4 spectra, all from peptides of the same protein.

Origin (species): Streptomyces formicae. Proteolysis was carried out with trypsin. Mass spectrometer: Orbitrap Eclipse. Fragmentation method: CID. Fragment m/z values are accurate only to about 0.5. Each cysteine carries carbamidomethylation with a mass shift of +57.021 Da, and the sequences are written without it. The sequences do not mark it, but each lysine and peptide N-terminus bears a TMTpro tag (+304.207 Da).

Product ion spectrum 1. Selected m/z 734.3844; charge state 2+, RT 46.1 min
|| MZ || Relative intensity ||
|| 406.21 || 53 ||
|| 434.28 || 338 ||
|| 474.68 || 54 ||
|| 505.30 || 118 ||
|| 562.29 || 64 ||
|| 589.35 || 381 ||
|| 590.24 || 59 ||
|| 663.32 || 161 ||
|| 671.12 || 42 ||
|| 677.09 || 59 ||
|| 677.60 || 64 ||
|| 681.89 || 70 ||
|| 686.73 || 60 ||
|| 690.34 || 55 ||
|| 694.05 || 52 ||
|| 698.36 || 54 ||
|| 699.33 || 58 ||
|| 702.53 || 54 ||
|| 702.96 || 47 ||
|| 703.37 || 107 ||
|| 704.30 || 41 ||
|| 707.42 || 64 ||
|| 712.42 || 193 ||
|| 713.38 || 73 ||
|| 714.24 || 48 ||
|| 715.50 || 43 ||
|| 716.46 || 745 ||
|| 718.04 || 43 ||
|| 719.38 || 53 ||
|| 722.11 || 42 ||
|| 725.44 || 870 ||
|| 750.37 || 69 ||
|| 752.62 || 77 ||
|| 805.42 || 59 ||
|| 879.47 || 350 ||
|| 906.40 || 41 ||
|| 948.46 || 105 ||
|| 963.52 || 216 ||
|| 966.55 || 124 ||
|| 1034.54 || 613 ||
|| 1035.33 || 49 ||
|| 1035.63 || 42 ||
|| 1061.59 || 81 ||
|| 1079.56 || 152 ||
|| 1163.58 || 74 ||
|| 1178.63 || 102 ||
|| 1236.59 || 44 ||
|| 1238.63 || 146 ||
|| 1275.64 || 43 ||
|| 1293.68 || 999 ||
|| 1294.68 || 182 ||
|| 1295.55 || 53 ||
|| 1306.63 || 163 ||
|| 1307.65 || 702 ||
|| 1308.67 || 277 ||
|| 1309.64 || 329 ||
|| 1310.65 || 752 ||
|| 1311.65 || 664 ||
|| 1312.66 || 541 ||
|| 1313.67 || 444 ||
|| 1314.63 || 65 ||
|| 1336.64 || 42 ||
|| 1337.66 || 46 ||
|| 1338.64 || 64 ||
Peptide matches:
1. EAGTSESIVDR: very high
Marked peaks:
b10: 1293.68
prec-18^2: 725.44
y10: 1034.54
y5: 589.35
b6: 879.47
b1: 434.28
y9: 963.52
b10 M+1: 1294.68
b4: 663.32
b8: 1079.56
b7: 966.55
b2: 505.30
b7-18: 948.46
b9: 1178.63
b8-18: 1061.59
b5: 750.37
b3: 562.29
y7: 805.42
y5 M+1: 590.24
a1: 406.21
b10-18: 1275.64
y8: 906.40

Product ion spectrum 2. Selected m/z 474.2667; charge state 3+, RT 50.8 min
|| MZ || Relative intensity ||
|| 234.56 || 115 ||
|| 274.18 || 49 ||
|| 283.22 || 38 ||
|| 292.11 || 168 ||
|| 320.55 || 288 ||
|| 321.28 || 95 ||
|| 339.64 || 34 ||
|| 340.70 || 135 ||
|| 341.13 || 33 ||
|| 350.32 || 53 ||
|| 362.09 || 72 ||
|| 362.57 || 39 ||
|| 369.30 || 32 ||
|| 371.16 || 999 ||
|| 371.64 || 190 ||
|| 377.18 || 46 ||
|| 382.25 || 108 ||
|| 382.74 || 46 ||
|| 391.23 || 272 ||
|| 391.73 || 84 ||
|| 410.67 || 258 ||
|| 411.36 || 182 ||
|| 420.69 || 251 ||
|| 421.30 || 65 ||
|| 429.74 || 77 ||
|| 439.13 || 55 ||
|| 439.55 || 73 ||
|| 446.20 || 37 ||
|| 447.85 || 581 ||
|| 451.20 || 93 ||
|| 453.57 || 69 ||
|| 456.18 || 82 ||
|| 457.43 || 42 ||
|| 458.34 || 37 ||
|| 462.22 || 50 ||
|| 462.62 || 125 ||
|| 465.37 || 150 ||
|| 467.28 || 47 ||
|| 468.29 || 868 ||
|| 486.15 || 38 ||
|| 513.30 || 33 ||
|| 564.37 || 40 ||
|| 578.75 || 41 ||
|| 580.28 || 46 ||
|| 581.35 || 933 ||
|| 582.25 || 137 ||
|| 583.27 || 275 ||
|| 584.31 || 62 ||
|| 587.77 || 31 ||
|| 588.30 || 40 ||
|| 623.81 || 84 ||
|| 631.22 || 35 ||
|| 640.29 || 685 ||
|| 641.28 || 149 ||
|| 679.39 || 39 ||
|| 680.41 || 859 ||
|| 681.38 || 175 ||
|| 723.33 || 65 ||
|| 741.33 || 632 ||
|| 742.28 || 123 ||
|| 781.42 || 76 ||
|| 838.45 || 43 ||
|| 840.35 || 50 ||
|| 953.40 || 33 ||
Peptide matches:
1. YIVTGDGHVR: very high
Marked peaks:
y7^2: 371.16
b2: 581.35
y4 or b1: 468.29
b3: 680.41
y6: 640.29
y7: 741.33
y6^2: 320.55
y5: 583.27
b4^2: 391.23
y8^2: 420.69
b3 M+1: 681.38
y5^2: 292.11
y6 M+1: 641.28
b2 M+1: 582.25
b3^2: 340.70
y7 M+1: 742.28
y4^2 or b1^2: 234.56
y4-17: 451.20
b9^2: 623.81
b4: 781.42
y7-18: 723.33
y5 M+1: 584.31
y8: 840.35
y2: 274.18
b5: 838.45

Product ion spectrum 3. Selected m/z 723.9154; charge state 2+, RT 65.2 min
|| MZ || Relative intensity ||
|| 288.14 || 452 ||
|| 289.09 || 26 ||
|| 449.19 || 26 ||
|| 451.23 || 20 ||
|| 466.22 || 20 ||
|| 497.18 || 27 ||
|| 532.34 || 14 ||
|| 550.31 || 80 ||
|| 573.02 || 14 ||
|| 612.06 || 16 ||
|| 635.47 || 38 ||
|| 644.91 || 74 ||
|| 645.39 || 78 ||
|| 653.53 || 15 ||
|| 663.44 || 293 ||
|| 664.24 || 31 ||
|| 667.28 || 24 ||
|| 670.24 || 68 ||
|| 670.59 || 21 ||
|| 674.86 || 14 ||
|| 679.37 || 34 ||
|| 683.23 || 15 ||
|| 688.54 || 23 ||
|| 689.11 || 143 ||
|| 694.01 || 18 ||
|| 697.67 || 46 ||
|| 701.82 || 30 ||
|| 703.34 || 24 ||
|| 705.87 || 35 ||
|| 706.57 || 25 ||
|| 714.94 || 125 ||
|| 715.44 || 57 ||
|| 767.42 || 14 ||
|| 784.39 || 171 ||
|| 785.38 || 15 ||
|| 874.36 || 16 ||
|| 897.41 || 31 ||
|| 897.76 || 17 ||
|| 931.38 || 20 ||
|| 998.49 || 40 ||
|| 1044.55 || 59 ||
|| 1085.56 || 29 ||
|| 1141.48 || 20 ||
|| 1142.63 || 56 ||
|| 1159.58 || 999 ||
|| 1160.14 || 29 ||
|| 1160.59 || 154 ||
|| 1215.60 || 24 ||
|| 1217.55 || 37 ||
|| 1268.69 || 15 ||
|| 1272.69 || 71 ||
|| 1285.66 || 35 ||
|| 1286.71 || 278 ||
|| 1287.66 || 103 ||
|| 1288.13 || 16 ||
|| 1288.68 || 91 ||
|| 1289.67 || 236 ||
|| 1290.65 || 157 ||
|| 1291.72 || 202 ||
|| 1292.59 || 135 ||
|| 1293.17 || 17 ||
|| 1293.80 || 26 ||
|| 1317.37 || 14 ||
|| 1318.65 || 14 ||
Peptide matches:
1. GSTLPNGIDLR: very high
Marked peaks:
b9: 1159.58
y2: 288.14
b4: 663.44
y7: 784.39
prec-18^2: 714.94
b3: 550.31
b4-18: 645.39
b10: 1272.69
y6-17: 670.24
b8: 1044.55
b9-17: 1142.63
y9: 998.49
a4: 635.47
y8: 897.41
y10: 1085.56
b2: 449.19
b9-18: 1141.48
y7 M+1: 785.38

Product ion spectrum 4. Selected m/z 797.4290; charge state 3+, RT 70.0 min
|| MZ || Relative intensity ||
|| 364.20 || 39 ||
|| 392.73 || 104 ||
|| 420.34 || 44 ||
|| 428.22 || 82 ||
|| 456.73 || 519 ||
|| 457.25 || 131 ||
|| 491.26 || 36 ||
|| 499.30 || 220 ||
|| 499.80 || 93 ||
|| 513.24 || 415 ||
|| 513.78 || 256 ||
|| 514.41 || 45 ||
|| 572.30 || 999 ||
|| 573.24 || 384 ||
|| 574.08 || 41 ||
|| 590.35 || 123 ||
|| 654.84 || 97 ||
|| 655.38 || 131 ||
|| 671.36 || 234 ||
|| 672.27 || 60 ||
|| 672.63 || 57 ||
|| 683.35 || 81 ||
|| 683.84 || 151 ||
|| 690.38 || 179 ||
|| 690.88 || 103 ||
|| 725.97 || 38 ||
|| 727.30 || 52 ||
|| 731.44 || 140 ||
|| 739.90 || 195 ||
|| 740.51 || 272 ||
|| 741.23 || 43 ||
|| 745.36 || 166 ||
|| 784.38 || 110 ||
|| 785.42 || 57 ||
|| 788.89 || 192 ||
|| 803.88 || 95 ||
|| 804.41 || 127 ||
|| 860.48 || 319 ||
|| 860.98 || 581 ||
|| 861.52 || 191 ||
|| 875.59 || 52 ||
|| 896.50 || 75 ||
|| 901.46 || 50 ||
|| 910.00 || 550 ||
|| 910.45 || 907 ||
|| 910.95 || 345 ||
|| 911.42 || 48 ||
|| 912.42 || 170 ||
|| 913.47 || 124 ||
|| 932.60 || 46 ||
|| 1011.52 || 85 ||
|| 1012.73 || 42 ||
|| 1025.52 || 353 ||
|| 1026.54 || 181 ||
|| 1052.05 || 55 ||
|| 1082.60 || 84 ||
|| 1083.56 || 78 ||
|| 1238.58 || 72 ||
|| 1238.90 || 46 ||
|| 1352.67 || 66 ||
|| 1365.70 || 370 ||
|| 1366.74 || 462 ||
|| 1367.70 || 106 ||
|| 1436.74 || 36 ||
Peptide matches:
1. DAVHGAGLPADAVQLVPGENR: very high
Marked peaks:
y5: 572.30
b16^2: 910.45
b7^2 or y8^2: 456.73
b8^2: 513.24
y5 M+1: 573.24
y13: 1365.70
b8: 1025.52
b15^2: 860.48
y6: 671.36
y14^2 or b13^2: 739.90
b8 M+1: 1026.54
b12^2: 690.38
y8 or b7: 912.42
y13^2: 683.84
b3: 590.35
y7 or b5: 784.38
b5^2 or y7^2: 392.73
b11^2: 654.84
y16^2 or b14^2: 803.88
y9: 1011.52
y10: 1082.60
b6^2: 428.22
y6 M+1: 672.27
b19^2: 1052.05
b4: 727.30
b1: 420.34
b4^2: 364.20
b2: 491.26

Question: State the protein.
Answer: Gamma-glutamyl phosphate reductase (proA, A0A291Q8B3).

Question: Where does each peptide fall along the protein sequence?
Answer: EAGTSESIVDR (69-79), GSTLPNGIDLR (110-120), DAVHGAGLPADAVQLVPGENR (175-195), YIVTGDGHVR (421-430).

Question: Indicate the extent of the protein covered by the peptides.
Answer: Residue count: 53 covered of 430 total (12%).